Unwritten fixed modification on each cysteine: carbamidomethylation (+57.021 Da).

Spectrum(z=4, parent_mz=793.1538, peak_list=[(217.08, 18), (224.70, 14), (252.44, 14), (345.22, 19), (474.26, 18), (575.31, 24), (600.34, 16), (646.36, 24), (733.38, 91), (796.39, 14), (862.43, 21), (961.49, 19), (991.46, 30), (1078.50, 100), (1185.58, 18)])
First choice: VVTSGGVSAGIDAALYM(ox)VSALISEESATEVAR
Posterior probability: 90%
Other candidates: nothing close
Error: +0.0 ppm
Share of listed intensity explained: 82%
Cleavages seen: 9 of 31
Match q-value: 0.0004
Neutral mass: 3168.586 Da
Order taken from the database: V1-V7, S8-I22, V30-R32
Annotated peaks:
* 217.08 = int(SE)
* 345.22 = y3
* 474.26 = y4
* 575.31 = y5
* 600.34 = b7
* 646.36 = y6
* 733.38 = y7
* 862.43 = y8
* 991.46 = y9
* 1078.50 = y10

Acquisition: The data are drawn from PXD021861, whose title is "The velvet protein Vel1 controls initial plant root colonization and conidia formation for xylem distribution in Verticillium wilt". Material from Verticillium dahliae JR2 was analysed. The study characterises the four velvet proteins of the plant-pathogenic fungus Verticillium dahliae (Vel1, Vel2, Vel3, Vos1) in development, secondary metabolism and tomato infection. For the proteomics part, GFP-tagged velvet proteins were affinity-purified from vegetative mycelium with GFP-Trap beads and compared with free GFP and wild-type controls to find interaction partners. Sample details: strain: JR2; material: mycelium; medium: potato dextrose medium; time: 72 h growth; extract: GFP-Trap affinity pull-down. Enzyme used for proteolysis: trypsin. What were the spectra measured on? Q Exactive HF. The peak lists were processed by MaxQuant, which moves fragments of known charge to their 1+ m/z.